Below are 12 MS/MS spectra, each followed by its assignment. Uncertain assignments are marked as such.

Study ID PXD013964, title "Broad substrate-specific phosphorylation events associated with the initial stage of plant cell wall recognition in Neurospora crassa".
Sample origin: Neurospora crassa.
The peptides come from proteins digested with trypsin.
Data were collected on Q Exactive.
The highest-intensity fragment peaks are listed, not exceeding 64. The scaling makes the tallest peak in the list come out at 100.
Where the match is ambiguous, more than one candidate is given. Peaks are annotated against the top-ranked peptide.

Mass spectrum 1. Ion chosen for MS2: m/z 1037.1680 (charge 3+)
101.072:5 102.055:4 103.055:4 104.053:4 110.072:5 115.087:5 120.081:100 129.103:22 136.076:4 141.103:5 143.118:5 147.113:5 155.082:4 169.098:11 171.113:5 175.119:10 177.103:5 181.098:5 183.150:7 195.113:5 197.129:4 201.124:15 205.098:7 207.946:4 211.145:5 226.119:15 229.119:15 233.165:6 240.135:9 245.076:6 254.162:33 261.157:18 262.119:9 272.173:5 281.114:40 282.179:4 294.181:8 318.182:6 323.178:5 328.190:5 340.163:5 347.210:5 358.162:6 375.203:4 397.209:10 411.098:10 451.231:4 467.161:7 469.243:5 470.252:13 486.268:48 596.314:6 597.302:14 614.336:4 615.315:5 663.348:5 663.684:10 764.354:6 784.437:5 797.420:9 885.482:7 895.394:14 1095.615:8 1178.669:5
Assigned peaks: 101.072 = imm(Q), 102.055 = imm(E), 104.053 = imm(M), 120.081 = imm(F), 129.103 = y1-H2O, 141.103 = internal PA-CO, 143.118 = internal AV-CO, 147.113 = y1, 169.098 = internal PA, 171.113 = internal AV, 183.150 = internal PL-CO, 195.113 = y3++, 197.129 = internal PV, 201.124 = internal SI, 211.145 = internal PL, 226.119 = internal QP, 229.119 = internal LD, 245.076 = internal DE, 254.162 = b2, 261.157 = y2, 323.178 = b3-H3PO4, 340.163 = internal PQN, 358.162 = internal LDE, 397.209 = internal PALD, 469.243 = y4-NH3, 470.252 = b4-H3PO4, 486.268 = y4, 597.302 = y5-NH3, 614.336 = y5, 764.354 = b6, 784.437 = y7, 797.420 = b7-H3PO4, 885.482 = y8, 895.394 = b7, 1095.615 = y10, 1178.669 = y11-H3PO4
Call: RPS[Phospho]FPVMPALDENSIVT[Phospho]PLTAVQPQNK (very likely, 90%); or RPS[Phospho]FPVMPALDENS[Phospho]IVTPLTAVQPQNK (long shot, 5%)
The fragments leave the site open.
Modified residues: phosphorylation on S3 and phosphorylation on T17; Precursor mass error: +2.1 ppm; Share of listed intensity explained: 69%; Bonds covered: 11 of 26; Organism: Neurospora crassa; Measured neutral mass: 3108.482 Da

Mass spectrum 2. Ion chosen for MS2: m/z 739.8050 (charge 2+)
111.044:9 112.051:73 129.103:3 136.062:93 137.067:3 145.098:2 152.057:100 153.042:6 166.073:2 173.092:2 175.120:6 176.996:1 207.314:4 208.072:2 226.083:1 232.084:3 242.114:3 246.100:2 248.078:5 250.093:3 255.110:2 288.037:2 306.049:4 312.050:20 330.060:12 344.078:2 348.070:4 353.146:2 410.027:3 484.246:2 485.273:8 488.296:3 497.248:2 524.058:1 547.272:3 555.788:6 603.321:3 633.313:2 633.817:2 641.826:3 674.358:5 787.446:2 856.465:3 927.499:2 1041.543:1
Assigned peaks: 145.098 = a2, 173.092 = b2, 175.120 = y1, 242.114 = b3-H3PO4, 488.296 = y4, 603.321 = y5, 674.358 = y6, 787.446 = y7, 856.465 = y8-H3PO4, 927.499 = y9-H3PO4, 1041.543 = y10-H3PO4
Call: TAS[Phospho]NAS[Phospho]LADANKR (likely, 75%); or T[Phospho]ASNAS[Phospho]LADANKR (long shot, 15%)
The fragments leave the site open.
Organism: Neurospora crassa; Measured neutral mass: 1477.595 Da

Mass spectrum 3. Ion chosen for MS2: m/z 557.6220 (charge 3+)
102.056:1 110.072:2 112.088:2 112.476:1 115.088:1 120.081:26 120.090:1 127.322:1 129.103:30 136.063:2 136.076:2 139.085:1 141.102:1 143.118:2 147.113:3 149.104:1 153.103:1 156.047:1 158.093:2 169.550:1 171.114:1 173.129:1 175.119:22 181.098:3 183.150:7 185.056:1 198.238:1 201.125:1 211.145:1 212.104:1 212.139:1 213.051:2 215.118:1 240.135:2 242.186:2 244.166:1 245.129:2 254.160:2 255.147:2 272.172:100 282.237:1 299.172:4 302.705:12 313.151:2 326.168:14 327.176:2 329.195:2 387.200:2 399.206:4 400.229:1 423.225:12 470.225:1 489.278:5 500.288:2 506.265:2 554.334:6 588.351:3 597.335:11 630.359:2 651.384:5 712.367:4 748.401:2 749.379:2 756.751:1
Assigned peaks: 112.088 = imm(R-NH3), 158.093 = y1-NH3, 175.119 = y1, 183.150 = internal PL-CO, 211.145 = internal PL, 242.186 = b2, 254.160 = y2-H2O, 255.147 = y2-NH3, 272.172 = y2, 299.172 = y5++, 387.200 = y3, 423.225 = internal PPLD, 500.288 = y4, 554.334 = b5-H3PO4, 597.335 = y5, 651.384 = b6-H3PO4, 712.367 = y6
Call: LKTQT[Phospho]PPLDPLDPR (very likely, 95%); or LKT[Phospho]QTPPLDPLDPR (long shot, 5%)
The fragments leave the site open.
Modified residues: phosphorylation on T5; Precursor mass error: +0.1 ppm; Share of listed intensity explained: 55%; Bonds covered: 7 of 13; Organism: Neurospora crassa; Measured neutral mass: 1669.844 Da

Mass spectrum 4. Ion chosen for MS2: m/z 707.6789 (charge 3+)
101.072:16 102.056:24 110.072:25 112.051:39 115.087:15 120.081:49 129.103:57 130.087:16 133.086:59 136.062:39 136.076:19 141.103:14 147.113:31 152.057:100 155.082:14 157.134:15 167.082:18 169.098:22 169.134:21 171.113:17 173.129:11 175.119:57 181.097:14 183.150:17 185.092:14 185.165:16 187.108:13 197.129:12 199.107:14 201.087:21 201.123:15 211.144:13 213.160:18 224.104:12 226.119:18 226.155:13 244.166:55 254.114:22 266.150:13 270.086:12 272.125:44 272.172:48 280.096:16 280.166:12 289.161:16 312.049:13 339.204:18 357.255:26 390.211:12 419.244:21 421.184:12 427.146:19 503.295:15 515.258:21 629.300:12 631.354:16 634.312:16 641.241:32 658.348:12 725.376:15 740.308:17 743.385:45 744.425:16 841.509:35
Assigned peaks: 102.056 = a1, 120.081 = imm(F), 175.119 = y1, 201.087 = b2, 254.114 = b3-H2O, 272.125 = b3, 419.244 = y3, 421.184 = y7++, 634.312 = y11++, 743.385 = y7-H3PO4
Call: EAAIPSSPTVVEVPASS[Phospho]PFR (likely, 65%); or EAAIPSSPTVVEVPAS[Phospho]SPFR (long shot, 20%)
The fragments leave the site open.
Organism: Neurospora crassa; Measured neutral mass: 2120.015 Da

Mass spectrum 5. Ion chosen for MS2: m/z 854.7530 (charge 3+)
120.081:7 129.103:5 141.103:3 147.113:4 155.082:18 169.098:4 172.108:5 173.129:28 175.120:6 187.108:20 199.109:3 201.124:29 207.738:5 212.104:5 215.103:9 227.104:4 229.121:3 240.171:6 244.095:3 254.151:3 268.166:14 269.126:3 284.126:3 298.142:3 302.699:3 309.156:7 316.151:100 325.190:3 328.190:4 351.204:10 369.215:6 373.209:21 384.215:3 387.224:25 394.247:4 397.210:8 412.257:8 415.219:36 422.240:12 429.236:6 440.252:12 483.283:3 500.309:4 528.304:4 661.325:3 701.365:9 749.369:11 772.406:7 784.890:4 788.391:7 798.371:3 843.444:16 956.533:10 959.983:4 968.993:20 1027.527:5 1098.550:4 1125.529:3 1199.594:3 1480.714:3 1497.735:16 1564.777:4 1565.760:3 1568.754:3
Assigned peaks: 129.103 = y1-H2O, 141.103 = internal AP-CO, 147.113 = y1, 155.082 = internal PG, 169.098 = internal AP, 173.129 = a2, 187.108 = y3++, 199.109 = internal PE-CO, 201.124 = b2, 212.104 = internal PN, 215.103 = internal DV, 227.104 = internal PE, 229.121 = internal LD, 268.166 = internal IPG, 298.142 = b3-H2O, 316.151 = b3, 328.190 = internal LDV, 369.215 = internal PGLT, 373.209 = y3, 387.224 = a4, 397.210 = b4-H2O, 415.219 = b4, 440.252 = internal PGLTA, 500.309 = a5, 528.304 = b5, 701.365 = y6, 749.369 = y15-H3PO4++, 784.890 = y16-H3PO4++, 788.391 = y7, 968.993 = y20-H3PO4++, 1027.527 = y10-H3PO4, 1098.550 = y11-H3PO4, 1199.594 = y12-H3PO4, 1497.735 = y15-H3PO4
Call: SLDVIPGLTAPNSTAGS[Phospho]ISGRDPEK (very likely, 90%)
Modified residues: phosphorylation on S17; Precursor mass error: -0.1 ppm; Share of listed intensity explained: 74%; Bonds covered: 8 of 24; Organism: Neurospora crassa; Measured neutral mass: 2561.237 Da

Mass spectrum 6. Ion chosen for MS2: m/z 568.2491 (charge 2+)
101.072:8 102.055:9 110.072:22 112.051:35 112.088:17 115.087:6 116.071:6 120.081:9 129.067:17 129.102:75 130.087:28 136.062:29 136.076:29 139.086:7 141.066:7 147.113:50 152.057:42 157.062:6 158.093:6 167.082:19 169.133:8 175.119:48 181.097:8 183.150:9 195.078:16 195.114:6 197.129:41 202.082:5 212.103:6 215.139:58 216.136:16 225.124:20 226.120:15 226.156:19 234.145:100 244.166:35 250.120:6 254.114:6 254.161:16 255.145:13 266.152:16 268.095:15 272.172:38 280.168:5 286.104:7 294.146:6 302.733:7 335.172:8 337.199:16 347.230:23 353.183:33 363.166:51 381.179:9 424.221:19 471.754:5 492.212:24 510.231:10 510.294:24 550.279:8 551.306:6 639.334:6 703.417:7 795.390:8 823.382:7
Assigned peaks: 102.055 = a1, 129.102 = y1-H2O, 130.087 = y1-NH3, 136.076 = imm(Y), 147.113 = y1, 215.139 = a2, 216.136 = y2-H2O, 225.124 = b2-H2O, 234.145 = y2, 347.230 = y3, 510.294 = y4, 639.334 = y5, 795.390 = y7-H3PO4
Call: ELS[Phospho]SEYISK (likely, 70%); or ELSS[Phospho]EYISK (long shot, 25%)
The fragments leave the site open.
Organism: Neurospora crassa; Measured neutral mass: 1134.484 Da

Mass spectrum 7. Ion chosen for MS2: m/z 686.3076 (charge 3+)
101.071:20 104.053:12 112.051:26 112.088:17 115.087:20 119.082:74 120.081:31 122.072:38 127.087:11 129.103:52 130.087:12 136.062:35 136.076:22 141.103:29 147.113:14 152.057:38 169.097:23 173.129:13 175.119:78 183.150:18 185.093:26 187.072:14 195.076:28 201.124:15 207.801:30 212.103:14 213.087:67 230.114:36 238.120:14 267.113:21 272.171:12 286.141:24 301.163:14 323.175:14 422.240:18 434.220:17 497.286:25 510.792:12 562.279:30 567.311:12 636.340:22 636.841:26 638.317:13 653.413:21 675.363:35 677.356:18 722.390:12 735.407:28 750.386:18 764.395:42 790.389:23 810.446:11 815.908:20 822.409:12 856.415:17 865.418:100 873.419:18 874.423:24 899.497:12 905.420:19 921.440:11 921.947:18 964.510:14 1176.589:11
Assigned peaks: 101.071 = imm(Q), 104.053 = imm(M), 112.088 = imm(R-NH3), 175.119 = y1, 212.103 = b2-H2O, 213.087 = b2-NH3, 230.114 = b2, 301.163 = internal SGR, 434.220 = y3, 562.279 = y4, 675.363 = y5, 790.389 = y6, 865.418 = y16-H3PO4++, 905.420 = y7
Call: TQSGRPS[Phospho]LGSTDDLQQMR (toss-up, 55%); or TQSGRPSLGS[Phospho]TDDLQQMR (long shot, 15%); or TQS[Phospho]GRPSLGSTDDLQQMR (long shot, 15%)
The fragments leave the site open.
Organism: Neurospora crassa; Measured neutral mass: 2055.901 Da

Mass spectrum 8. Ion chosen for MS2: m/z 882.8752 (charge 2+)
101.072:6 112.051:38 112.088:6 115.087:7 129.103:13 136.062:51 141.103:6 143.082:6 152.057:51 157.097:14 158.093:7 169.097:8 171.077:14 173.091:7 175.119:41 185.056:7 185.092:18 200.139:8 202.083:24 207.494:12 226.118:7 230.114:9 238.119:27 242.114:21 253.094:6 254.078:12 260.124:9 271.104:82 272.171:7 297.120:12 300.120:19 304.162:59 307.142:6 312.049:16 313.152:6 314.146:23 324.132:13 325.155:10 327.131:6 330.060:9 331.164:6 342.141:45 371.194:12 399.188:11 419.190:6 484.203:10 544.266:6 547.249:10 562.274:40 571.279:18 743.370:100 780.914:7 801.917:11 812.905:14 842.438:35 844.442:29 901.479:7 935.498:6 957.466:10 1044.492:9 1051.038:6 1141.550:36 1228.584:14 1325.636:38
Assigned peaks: 101.072 = imm(Q), 112.088 = imm(R-NH3), 141.103 = internal AP-CO, 157.097 = internal PS-CO, 158.093 = y1-NH3, 169.097 = internal AP, 175.119 = y1, 185.056 = b2-NH3, 185.092 = internal PS, 202.083 = b2, 271.104 = b3-H3PO4, 300.120 = internal PSD, 304.162 = y2, 342.141 = b4-H3PO4, 399.188 = internal PSDV, 419.190 = y3, 484.203 = internal PSPSD, 547.249 = y4, 562.274 = y10-H2O++, 571.279 = y10++, 743.370 = y6, 842.438 = y7, 957.466 = y8, 1044.492 = y9, 1141.550 = y10, 1228.584 = y11, 1325.636 = y12
Call: SNS[Phospho]APSPSDVPVQDER (near certain, 98%)
Modified residues: phosphorylation on S3; Precursor mass error: -0.3 ppm; Share of listed intensity explained: 57%; Bonds covered: 12 of 15; Organism: Neurospora crassa; Measured neutral mass: 1763.736 Da

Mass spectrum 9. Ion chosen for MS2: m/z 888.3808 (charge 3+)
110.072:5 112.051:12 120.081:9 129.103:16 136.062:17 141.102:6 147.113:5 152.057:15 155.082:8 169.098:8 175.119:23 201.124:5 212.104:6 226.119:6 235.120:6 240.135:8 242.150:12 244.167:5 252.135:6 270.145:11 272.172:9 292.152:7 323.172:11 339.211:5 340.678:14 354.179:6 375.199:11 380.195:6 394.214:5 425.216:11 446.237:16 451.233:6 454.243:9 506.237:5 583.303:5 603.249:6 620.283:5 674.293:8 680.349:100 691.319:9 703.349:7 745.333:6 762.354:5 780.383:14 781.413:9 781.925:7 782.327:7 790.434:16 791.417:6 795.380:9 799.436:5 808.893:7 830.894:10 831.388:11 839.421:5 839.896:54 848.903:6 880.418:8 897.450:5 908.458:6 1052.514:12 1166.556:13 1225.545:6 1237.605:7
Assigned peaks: 110.072 = imm(H), 175.119 = y1, 212.104 = internal GPG, 226.119 = internal AGP, 240.135 = internal PAA, 252.135 = internal PGP, 270.145 = b3-H3PO4, 292.152 = y5++, 323.172 = internal PGPA, 340.678 = y6++, 354.179 = internal PAAN, 375.199 = y3, 446.237 = y4, 506.237 = internal PHAAE, 680.349 = y6, 703.349 = y14++, 780.383 = y16++, 795.380 = y7, 808.893 = y17++, 908.458 = y8, 1052.514 = y10, 1166.556 = y11, 1237.605 = y12
Call: SS[Phospho]LAS[Phospho]NNAAAGPGPAANGSLDPHAAER (toss-up, 50%); or S[Phospho]SLAS[Phospho]NNAAAGPGPAANGSLDPHAAER (toss-up, 40%); or S[Phospho]S[Phospho]LASNNAAAGPGPAANGSLDPHAAER (long shot, 5%)
The fragments leave the site open.
Organism: Neurospora crassa; Measured neutral mass: 2662.121 Da

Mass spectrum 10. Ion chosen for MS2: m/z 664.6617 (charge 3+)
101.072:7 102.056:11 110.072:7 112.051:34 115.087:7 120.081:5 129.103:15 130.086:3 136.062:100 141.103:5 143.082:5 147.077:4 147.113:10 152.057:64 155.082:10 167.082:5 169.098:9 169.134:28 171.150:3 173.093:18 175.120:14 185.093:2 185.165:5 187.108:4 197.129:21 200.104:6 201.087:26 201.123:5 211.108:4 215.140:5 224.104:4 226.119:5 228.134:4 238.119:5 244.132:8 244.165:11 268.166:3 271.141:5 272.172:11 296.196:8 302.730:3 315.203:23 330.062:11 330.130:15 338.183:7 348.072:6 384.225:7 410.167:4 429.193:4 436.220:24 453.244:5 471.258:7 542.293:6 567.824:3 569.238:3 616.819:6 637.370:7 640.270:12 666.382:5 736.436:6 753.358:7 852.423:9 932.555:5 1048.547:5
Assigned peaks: 101.072 = imm(Q), 102.056 = imm(E), 129.103 = y1-H2O, 130.086 = y1-NH3, 147.113 = y1, 173.093 = a2, 201.087 = b2, 201.123 = y2-NH3, 268.166 = internal APV, 296.196 = internal PVV, 315.203 = y3, 330.130 = b3, 384.225 = y4-H3PO4, 471.258 = y5-H3PO4, 542.293 = y6-H3PO4, 569.238 = y5, 640.270 = y6, 753.358 = y7, 852.423 = y8, 1048.547 = y10
Call: AEEVQGSATAPVVLASS[Phospho]PAK (very likely, 90%); or AEEVQGSATAPVVLAS[Phospho]SPAK (long shot, 5%)
The fragments leave the site open.
Modified residues: phosphorylation on S17; Precursor mass error: +1.0 ppm; Share of listed intensity explained: 28%; Bonds covered: 9 of 19; Organism: Neurospora crassa; Measured neutral mass: 1990.963 Da

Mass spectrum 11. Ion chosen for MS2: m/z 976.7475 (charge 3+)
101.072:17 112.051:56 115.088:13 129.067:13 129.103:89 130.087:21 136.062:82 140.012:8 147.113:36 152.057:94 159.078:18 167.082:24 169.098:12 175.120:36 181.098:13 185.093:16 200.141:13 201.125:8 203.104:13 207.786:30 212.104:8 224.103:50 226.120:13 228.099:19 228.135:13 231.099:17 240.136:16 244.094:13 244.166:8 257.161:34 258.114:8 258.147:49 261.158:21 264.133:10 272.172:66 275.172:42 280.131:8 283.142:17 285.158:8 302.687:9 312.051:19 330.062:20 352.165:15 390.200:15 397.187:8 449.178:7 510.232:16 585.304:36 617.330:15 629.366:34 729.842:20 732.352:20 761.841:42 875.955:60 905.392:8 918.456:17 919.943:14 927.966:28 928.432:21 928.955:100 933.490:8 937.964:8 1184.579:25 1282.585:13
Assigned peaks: 101.072 = imm(Q), 129.103 = y1-H2O, 130.087 = y1-NH3, 147.113 = y1, 159.078 = b2, 228.099 = b3-H3PO4, 257.161 = y2-H2O, 258.147 = y2-NH3, 275.172 = y2, 390.200 = y3, 510.232 = b6-H3PO4, 617.330 = y5, 729.842 = y13-CH4SO++, 732.352 = y6, 761.841 = y13++, 905.392 = y16++
Call: SAS[Phospho]PGQNLNGLGDDPM[Oxidation]DTDSKDNLDQK (very likely, 85%)
Modified residues: phosphorylation on S3 and oxidation on M16; Precursor mass error: +2.7 ppm; Share of listed intensity explained: 29%; Bonds covered: 8 of 26; Organism: Neurospora crassa; Measured neutral mass: 2927.221 Da

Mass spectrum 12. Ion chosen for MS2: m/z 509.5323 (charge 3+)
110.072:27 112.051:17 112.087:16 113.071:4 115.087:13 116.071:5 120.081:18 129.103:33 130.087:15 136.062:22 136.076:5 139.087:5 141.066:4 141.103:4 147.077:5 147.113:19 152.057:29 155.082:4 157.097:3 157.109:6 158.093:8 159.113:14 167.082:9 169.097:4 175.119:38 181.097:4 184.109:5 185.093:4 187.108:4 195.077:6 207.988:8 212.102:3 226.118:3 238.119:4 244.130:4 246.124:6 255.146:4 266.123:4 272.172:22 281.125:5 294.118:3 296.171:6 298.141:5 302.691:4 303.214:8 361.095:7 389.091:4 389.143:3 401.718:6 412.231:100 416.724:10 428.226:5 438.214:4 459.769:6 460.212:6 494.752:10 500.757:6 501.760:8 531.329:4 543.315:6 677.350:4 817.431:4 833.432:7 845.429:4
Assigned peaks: 120.081 = imm(F), 129.103 = y1-H2O, 130.087 = y1-NH3, 147.113 = y1, 159.113 = y3++, 389.143 = b4-H3PO4, 543.315 = y5
Call: GS[Phospho]FDKSS[Phospho]DPEAVK (toss-up, 45%); or GS[Phospho]FDKS[Phospho]SDPEAVK (long shot, 25%); or GSFDKS[Phospho]S[Phospho]DPEAVK (long shot, 20%)
The fragments leave the site open.
Organism: Neurospora crassa; Measured neutral mass: 1525.575 Da